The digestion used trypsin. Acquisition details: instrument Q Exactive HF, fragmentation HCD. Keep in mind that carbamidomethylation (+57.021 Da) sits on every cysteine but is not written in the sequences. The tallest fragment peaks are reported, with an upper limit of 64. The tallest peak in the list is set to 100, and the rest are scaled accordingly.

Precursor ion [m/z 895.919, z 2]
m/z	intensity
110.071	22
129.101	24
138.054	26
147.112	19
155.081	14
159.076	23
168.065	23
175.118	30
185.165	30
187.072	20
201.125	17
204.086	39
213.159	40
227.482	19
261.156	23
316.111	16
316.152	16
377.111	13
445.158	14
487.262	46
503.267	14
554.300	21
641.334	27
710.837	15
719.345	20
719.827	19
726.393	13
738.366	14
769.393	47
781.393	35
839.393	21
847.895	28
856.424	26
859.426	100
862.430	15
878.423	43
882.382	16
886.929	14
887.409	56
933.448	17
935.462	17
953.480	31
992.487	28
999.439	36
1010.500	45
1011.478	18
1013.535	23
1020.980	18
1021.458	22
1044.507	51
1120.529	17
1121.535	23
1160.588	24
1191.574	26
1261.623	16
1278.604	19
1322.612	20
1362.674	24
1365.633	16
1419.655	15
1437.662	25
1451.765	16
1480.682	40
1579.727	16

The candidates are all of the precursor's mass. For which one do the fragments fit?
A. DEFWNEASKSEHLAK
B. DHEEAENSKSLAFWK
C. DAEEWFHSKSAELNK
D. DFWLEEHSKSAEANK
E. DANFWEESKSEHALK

Candidate C. Count the b and y ions that match: 1 for A, 1 for B, 8 for C, 2 for D and 2 for E.

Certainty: secure
Fragment matches: y1 (147.112), y2 (261.156), y9 (1013.535), y10 (1160.588), y12²⁺ (738.366), b2 (187.072), b3 (316.111), b4 (445.158), y1-H2O (129.101), a2 (159.076), precursor-H2O²⁺ (886.929), precursor-NH3²⁺ (887.409), imm. H (110.071)
Probable second peptide in the scan: VLVDSSFGQPTTQGEAR (2+), giving y1 (175.118), b2 (213.159), y8 (859.426), y10 (1044.507), y11 (1191.574), y12 (1278.604), y13 (1365.633), y15 (1579.727)